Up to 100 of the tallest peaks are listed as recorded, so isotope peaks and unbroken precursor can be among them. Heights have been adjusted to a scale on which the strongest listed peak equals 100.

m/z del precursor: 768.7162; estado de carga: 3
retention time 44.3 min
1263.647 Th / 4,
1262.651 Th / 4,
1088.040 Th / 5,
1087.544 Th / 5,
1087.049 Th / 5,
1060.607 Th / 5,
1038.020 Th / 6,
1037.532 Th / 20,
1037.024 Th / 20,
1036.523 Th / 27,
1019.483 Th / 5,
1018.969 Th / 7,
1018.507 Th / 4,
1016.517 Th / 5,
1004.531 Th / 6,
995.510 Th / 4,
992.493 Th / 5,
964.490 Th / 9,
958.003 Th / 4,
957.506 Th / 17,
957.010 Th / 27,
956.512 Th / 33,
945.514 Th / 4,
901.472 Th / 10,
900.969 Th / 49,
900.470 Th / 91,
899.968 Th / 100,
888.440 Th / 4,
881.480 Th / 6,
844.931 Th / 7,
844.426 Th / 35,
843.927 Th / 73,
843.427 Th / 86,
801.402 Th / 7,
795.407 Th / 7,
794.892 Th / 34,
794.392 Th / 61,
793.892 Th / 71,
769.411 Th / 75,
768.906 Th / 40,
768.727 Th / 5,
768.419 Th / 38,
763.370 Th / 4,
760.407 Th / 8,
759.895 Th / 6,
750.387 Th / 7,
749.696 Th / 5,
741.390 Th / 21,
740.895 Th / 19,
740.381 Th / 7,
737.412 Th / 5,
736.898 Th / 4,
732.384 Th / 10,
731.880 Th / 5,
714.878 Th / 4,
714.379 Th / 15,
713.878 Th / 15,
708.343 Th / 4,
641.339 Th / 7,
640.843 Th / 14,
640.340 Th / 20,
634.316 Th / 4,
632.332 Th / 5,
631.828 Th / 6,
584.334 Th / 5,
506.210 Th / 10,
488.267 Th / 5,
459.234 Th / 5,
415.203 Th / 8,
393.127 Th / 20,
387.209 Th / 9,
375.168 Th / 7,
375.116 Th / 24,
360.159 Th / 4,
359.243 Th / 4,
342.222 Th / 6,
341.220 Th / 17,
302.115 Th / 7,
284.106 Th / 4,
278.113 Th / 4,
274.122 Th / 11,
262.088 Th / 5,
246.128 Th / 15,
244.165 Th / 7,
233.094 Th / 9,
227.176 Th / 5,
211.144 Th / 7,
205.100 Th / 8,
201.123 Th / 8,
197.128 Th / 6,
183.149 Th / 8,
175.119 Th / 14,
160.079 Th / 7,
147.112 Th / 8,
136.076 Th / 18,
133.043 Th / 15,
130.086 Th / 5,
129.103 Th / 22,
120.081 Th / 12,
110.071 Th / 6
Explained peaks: 175.119 is y1 | 359.243 is y3 | 801.402 is y7 | 640.340 is y12++ | 713.878 is y13++ | 793.892 is y14++ | 843.427 is y15++ | 899.968 is y16++ | 956.512 is y17++ | 1036.523 is y18++ | 1087.049 is y19++ | 233.094 is b2 | 393.127 is b3 | 506.210 is b4 | 1262.651 is y12-NH3 | 631.828 is y12-NH3++ | 375.116 is b3-H2O | 205.100 is a2 | 227.176 is int IL | 246.128 is int C(cam)I-CO | 262.088 is int TC(cam) | 274.122 is int C(cam)I | 375.168 is int TC(cam)I | 387.209 is int C(cam)IL | 120.081 is imm F | 133.043 is imm C(cam) | 632.332 is y12-NH3++ isotope | 640.843 is y12++ isotope | 641.339 is y12++ 2nd isotope | 714.379 is y13++ isotope | 714.878 is y13++ 2nd isotope | 794.392 is y14++ isotope | 794.892 is y14++ 2nd isotope | 843.927 is y15++ isotope | 844.426 is y15++ 2nd isotope | 844.931 is y15++ 3rd isotope | 900.470 is y16++ isotope | 900.969 is y16++ 2nd isotope | 901.472 is y16++ 3rd isotope | 957.010 is y17++ isotope | 957.506 is y17++ 2nd isotope | 958.003 is y17++ 3rd isotope | 1037.024 is y18++ isotope | 1037.532 is y18++ 2nd isotope | 1087.544 is y19++ isotope | 1088.040 is y19++ 2nd isotope | 1263.647 is y12-NH3 isotope
Best match: MTC(cam)ILVC(cam)FPGAPRPSEEAIR
Match confidence: high, 98%
PTMs: carbamidomethylation on C3 and carbamidomethylation on C7; Monoisotopic mass: 2303.1225 Da; Explained intensity: 67%; Cleavages seen: 11 of 19; Observed mass: 2303.127 Da; Residues whose order the peaks leave open: P9-R13, P14-E17, A18-I19

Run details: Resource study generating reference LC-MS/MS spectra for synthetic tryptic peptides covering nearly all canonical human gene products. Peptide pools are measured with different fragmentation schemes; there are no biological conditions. Conditions of this sample: run type: standard. Precursors were fragmented using HCD. Sample: chemically synthesised peptides.